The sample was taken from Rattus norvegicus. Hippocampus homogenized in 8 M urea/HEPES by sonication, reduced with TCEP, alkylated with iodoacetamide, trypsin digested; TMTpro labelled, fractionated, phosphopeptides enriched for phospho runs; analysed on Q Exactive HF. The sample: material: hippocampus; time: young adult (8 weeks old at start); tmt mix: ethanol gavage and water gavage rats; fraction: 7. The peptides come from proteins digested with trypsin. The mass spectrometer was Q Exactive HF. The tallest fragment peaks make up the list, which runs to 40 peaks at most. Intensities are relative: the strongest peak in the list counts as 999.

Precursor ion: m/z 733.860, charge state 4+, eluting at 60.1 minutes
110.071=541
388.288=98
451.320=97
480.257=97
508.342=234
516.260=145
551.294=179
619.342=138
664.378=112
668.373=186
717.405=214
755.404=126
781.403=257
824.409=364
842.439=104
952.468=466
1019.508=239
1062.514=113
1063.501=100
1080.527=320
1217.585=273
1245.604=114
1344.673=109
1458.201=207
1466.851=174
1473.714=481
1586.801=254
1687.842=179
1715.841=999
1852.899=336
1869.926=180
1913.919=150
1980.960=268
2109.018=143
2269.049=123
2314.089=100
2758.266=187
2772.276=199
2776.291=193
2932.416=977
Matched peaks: 480.257 y4; 551.294 y5; 664.378 y6; 824.409 y7; 952.468 y8; 1080.527 y9; 1217.585 y10; 1913.919 y16; 2314.089 y19; 619.342 b3; 1019.508 b6; 1245.604 b8; 1344.673 b9; 1473.714 b10; 1586.801 b11; 1715.841 b12; 1852.899 b13; 1980.960 b14; 2109.018 b15; 2269.049 b16; 1062.514 y9-18; 1063.501 y9-17; 1687.842 a12; 2932.416 precursor; 110.071 H immonium
Best candidate: (+304.21)-QGEERDPEVELEHQQC(+57.02)LAAFSR
Match confidence: near certain
Calculated mass: 2931.4106 Da
Matched intensity: 73%
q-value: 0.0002
Species: Rattus norvegicus
Measured neutral mass: 2931.411 Da
Residues whose order the peaks leave open: Q1-E3, E4-D6, P7-E8, A19-R22